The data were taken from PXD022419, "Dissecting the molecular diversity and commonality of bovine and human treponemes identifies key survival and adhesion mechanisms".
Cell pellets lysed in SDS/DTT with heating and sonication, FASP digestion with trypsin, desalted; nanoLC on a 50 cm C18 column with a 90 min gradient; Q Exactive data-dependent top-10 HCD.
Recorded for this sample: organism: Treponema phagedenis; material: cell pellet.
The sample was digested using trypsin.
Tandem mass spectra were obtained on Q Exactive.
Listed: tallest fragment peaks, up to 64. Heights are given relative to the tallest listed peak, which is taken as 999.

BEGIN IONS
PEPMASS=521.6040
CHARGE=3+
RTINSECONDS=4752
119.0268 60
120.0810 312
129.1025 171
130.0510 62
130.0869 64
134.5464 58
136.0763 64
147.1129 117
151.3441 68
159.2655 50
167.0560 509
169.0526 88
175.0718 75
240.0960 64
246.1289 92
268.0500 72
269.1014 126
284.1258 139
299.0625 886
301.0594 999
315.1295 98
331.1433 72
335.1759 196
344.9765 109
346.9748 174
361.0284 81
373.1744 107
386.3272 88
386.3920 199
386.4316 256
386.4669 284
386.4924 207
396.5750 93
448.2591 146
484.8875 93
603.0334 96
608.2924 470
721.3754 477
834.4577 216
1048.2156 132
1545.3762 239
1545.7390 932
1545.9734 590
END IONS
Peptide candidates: {"DSVAQDILLC[Carbamidomethyl]IGMK": "confident"}
Molecular formula: C66H115N17O22S2
Calculated mass: 1561.7844 Da
Error: +3.7 ppm
Share of listed intensity explained: 25%
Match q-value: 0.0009
From protein: DNA polymerase III subunit alpha (dnaE, A0A0B7GS92)
Residues: 213-226
Peak identities:
129.1025 → y_1-H2O
130.0869 → y_1-NH3
147.1129 → y_1
175.0718 → a_2
284.1258 → b_3-H2O
315.1295 → internal AQD
331.1433 → internal C[Carbamidomethyl]IG
335.1759 → y_3
373.1744 → b_4
448.2591 → y_4
608.2924 → y_5
721.3754 → y_6
834.4577 → y_7